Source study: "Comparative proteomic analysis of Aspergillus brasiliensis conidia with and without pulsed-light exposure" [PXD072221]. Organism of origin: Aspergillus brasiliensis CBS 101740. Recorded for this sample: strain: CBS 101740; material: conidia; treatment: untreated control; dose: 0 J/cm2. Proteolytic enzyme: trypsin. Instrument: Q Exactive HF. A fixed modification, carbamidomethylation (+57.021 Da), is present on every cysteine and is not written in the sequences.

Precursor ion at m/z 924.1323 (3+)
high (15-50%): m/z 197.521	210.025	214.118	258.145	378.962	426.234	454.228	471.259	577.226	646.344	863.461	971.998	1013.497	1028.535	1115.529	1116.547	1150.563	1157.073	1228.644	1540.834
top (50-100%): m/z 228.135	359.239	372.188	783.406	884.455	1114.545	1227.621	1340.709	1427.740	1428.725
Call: SGLNVDELDTAN[+0.9840]LSLLTETHATDLAR
Est. probability: 75%
Measured neutral mass: 2769.375 Da
Peaks accounted for: 359.239 is y3, 646.344 is y6, 783.406 is y7, 884.455 is y8, 1013.497 is y9, 1114.545 is y10, 1227.621 is y11, 1340.709 is y12, 1427.740 is y13, 1540.834 is y14, 971.998 is y18 2+, 1028.535 is y19 2+, 1150.563 is y21 2+, 258.145 is b3, 372.188 is b4, 471.259 is b5, 1115.529 is b11, 454.228 is b5-NH3, 214.118 is internal-NV, 228.135 is internal-LN